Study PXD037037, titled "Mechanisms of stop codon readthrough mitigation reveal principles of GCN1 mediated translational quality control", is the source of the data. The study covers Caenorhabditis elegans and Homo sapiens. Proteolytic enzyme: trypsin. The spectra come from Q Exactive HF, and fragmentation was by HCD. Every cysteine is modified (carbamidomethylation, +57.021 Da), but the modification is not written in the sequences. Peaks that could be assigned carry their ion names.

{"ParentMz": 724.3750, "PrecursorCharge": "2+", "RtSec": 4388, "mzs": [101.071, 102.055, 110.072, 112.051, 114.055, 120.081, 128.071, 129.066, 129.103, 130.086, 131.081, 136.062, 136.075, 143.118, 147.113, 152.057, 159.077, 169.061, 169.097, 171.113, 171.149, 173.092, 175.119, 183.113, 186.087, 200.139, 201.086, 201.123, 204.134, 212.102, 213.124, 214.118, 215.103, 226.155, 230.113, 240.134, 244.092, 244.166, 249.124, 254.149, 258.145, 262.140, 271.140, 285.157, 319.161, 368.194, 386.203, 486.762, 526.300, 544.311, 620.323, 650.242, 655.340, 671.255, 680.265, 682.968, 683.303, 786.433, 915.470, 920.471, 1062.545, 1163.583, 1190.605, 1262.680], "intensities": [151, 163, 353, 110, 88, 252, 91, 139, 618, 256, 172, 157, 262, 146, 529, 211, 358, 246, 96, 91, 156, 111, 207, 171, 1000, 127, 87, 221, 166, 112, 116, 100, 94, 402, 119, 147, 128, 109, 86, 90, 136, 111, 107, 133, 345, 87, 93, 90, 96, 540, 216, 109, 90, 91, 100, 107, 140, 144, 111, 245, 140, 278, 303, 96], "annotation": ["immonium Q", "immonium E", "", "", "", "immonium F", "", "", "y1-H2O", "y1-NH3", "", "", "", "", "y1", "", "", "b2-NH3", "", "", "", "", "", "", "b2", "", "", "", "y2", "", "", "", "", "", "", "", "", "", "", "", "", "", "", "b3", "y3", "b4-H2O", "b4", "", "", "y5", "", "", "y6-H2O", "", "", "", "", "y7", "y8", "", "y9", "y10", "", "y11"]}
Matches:
1) GQVTFELEPKN(deam)GK, 99%
Elemental formula: C64H102N16O22
Calculated mass: 1446.7355 Da
Cleavages seen: 9 of 12
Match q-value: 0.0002
Species: Caenorhabditis elegans
Order taken from the database: G1-Q2, L7-E8, P9-K10